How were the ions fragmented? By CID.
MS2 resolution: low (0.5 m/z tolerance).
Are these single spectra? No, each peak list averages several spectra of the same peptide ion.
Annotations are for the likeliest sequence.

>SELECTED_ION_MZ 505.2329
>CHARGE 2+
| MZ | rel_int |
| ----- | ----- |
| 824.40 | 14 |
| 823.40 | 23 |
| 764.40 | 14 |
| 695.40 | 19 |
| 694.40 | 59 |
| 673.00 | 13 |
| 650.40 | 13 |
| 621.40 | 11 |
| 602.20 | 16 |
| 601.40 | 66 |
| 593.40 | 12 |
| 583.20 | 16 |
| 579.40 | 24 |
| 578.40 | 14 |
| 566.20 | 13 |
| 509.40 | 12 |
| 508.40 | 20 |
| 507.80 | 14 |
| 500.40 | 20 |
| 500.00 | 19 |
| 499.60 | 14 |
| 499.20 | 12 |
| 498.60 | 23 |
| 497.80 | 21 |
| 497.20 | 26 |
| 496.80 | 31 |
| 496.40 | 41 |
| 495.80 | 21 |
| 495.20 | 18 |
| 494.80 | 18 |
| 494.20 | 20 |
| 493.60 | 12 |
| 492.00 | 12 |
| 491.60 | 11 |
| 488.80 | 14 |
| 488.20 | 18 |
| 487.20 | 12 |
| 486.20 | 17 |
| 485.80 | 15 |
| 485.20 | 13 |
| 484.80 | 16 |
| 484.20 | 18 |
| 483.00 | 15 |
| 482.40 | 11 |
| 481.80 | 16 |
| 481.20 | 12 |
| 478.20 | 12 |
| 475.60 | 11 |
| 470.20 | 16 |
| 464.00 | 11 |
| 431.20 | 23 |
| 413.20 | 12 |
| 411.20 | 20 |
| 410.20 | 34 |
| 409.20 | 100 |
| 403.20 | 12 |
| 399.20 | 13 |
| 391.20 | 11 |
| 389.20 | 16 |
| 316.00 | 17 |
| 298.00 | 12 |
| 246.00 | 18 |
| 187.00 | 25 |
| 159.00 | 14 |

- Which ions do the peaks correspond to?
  {"159.00": "a2", "187.00": "b2", "246.00": "y2", "298.00": "b3-18", "316.00": "b3", "409.20": "y3", "410.20": "y3 isotope", "413.20": "b4-18", "431.20": "b4", "484.20": "b5-18", "496.40": "prec-18^2+", "508.40": "y4", "579.40": "y5", "583.20": "b6-18", "601.40": "b6", "694.40": "y6", "695.40": "y6 isotope", "764.40": "b7", "823.40": "y7", "824.40": "y7 isotope"}

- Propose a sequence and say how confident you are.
  #1 DAEDAVYAR (0.99)